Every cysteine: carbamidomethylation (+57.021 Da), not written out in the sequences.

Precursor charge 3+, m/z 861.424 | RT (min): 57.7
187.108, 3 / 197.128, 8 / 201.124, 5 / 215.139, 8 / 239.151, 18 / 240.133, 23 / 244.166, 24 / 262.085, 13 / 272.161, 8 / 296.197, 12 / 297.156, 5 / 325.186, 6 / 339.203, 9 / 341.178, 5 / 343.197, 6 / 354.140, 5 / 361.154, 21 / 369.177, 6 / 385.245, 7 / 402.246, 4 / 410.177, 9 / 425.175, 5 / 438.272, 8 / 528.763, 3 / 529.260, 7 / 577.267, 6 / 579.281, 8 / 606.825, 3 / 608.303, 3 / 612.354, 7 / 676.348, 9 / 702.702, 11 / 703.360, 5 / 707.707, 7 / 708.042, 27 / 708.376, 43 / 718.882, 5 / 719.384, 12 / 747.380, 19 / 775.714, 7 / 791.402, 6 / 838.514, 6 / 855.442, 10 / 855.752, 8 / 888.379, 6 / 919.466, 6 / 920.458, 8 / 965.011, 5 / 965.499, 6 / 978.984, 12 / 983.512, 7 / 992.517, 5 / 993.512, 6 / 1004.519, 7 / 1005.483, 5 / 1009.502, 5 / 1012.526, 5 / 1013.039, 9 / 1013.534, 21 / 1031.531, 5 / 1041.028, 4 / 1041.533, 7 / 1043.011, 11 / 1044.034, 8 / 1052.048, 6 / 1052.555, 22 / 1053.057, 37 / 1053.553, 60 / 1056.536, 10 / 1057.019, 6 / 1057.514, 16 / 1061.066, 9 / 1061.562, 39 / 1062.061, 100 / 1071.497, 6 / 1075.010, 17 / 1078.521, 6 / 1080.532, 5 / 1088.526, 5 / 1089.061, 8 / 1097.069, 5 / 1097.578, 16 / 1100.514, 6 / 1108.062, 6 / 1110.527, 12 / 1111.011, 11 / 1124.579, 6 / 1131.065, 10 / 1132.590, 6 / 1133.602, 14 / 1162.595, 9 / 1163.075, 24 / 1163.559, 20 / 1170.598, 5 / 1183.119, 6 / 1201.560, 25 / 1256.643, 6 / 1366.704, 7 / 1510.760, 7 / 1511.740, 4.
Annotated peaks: 402.246 y4, 791.402 y7 +EM[+15.9949]I, 920.458 y8 +Q[+0.9840], 1057.514 y9 +H, 529.260 y9^2, 1170.598 y10 +I, 1366.704 y12 +PV, 719.384 y13^2 +A, 978.984 y17^2, 1057.019 y19^2 +GV, 1163.075 y21^2 +PD, 775.714 y21^3, 993.512 y9-64, 1131.065 y21-64^2, 240.133 b2-18, 608.303 b6-18, 1110.527 b20-18^2, 1111.011 b20-17^2, 855.752 parent-17^3
Assignment: Q[+0.9840]KPDGVFQEDAPVIHQ[+0.9840]EM[+15.9949]IGGLR
Confidence: 0.40
Other candidates: QKPDGVFQEDAPVIHQ[+0.9840]EM[+15.9949]IGGLR with an M+1 precursor (confidence 0.35)
The 1 Da shift has two readings: isotope or deamidation.

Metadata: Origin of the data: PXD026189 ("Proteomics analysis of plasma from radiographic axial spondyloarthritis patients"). Origin (species): Homo sapiens. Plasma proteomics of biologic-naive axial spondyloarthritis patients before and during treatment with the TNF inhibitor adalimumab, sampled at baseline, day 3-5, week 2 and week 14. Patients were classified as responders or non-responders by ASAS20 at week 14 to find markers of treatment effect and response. Conditions of this sample: material: depleted plasma; time: baseline; treatment: none (pre-treatment); clinical group: axial spondyloarthritis, non-responder. Proteins were digested with trypsin. The experiment used Q Exactive HF as its mass spectrometer.